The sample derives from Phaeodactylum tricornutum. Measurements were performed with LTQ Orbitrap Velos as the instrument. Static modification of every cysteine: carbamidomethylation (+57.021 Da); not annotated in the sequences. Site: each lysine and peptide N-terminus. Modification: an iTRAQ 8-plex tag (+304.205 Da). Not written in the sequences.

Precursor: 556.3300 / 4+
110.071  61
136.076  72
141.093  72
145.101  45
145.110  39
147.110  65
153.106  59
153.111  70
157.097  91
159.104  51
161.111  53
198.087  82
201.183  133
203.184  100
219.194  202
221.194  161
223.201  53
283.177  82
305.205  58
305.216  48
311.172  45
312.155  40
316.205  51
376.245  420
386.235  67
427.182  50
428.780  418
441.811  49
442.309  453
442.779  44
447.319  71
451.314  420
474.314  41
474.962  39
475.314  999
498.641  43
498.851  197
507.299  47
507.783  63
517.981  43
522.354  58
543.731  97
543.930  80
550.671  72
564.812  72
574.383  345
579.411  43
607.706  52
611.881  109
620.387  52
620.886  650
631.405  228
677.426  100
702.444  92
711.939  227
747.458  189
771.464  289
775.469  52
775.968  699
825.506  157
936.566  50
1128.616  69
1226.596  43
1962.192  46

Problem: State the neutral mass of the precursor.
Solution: It is 2221.291 Da, since (m/z − 1.00728) × 4 gives that value.

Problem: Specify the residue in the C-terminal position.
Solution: Lysine, i.e. K.

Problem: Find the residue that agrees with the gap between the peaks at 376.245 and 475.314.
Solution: The match is valine (V): gap 99.069, residue mass 99.068.

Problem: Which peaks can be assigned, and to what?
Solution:
157.097 internal-VG
305.205 whole tag
376.245 b1
442.309 y2++
447.319 a2
451.314 y1
475.314 b2
498.851 y3++
574.383 b3
611.881 y5-H2O++
620.886 y5++
631.405 b4
677.426 y6++
702.444 b5
711.939 y7-H3PO4++
747.458 y8-H3PO4++
771.464 b6-H3PO4
775.968 y9-H3PO4++
825.506 y10-H3PO4++
1128.616 b9-H3PO4
1226.596 b9

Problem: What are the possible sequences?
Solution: AVVGAS[+79.9663]LEDIKK
Confidence in the match: 0.99

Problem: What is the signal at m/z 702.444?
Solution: Identity of m/z 702.444: b5 - the first 5 residues (AVVGA), charge 1+.